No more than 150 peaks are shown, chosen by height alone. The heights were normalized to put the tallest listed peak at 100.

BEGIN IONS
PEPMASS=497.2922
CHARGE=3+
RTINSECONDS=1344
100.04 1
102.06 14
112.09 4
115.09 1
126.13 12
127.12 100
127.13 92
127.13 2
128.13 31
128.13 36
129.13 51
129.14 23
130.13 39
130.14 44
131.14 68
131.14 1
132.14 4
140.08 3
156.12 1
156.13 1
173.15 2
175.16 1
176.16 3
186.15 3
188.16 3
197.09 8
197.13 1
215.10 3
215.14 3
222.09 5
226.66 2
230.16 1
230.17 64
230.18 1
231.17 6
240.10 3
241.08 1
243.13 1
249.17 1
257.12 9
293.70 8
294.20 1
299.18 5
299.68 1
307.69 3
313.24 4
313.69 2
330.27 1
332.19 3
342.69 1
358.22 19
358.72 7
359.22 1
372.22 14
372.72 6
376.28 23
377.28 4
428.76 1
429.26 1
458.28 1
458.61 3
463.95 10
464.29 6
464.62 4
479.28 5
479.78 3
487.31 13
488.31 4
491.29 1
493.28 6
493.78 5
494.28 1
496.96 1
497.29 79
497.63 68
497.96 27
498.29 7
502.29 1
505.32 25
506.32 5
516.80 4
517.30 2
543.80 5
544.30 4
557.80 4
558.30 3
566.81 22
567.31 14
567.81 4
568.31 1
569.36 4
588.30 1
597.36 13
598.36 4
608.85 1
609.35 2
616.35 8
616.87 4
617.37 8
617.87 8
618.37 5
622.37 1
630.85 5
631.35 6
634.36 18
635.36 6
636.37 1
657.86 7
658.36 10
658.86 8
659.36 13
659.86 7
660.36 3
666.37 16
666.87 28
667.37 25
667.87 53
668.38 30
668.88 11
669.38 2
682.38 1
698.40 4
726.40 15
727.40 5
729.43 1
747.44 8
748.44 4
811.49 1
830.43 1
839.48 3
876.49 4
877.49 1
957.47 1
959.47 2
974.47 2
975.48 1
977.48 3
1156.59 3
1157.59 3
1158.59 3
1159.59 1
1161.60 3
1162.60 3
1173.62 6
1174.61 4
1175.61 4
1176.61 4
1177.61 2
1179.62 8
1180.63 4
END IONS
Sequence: (tmt)-RK(succ)ELEEK(tmt)
Confidence: 0.90
Modifications: a TMT 6/10/11-plex tag on the N-terminus, succinylation on K2 and a TMT 6/10/11-plex tag on K7; Mass error: -0.4 ppm; Intensity explained: 66%; Bonds covered: 5 of 6; Residues whose order the peaks leave open: R1-K2
Fragment ions:
102.06	E immonium
112.09	R-NH3 immonium
126.13	reporter ion
127.12	reporter ion
127.13	reporter ion
127.13	reporter ion
128.13	reporter ion
128.13	reporter ion
129.13	reporter ion
129.14	reporter ion
130.13	reporter ion
130.14	reporter ion
131.14	reporter ion
131.14	reporter ion
132.14	reporter ion isotope
230.17	tag ion
231.17	tag ion isotope
299.18	b2-NH3²⁺
299.68	b2-NH3²⁺ isotope
307.69	b2²⁺
372.22	b3²⁺
372.72	b3²⁺ isotope
376.28	y1
377.28	y1 isotope
428.76	b4²⁺
487.31	y2-H2O
488.31	y2-H2O isotope
491.29	p-H2O³⁺
493.28	b5²⁺
493.78	b5²⁺ isotope
494.28	b5²⁺ 2nd isotope
497.29	p³⁺
497.63	p³⁺ isotope
497.96	p³⁺ 2nd isotope
498.29	p³⁺ 3rd isotope
505.32	y2
506.32	y2 isotope
543.80	y6-H2O²⁺
544.30	y6-H2O²⁺ isotope
557.80	b6²⁺
558.30	b6²⁺ isotope
597.36	b2-NH3
598.36	b2-NH3 isotope
616.35	y3-H2O
634.36	y3
635.36	y3 isotope
636.37	y3 2nd isotope
726.40	b3-NH3
727.40	b3-NH3 isotope
729.43	y4-H2O
747.44	y4
748.44	y4 isotope
839.48	b4-NH3
876.49	y5
877.49	y5 isotope

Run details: The sample derives from Mus musculus. The digest was prepared with trypsin. Instrument and fragmentation method: Q Exactive, HCD.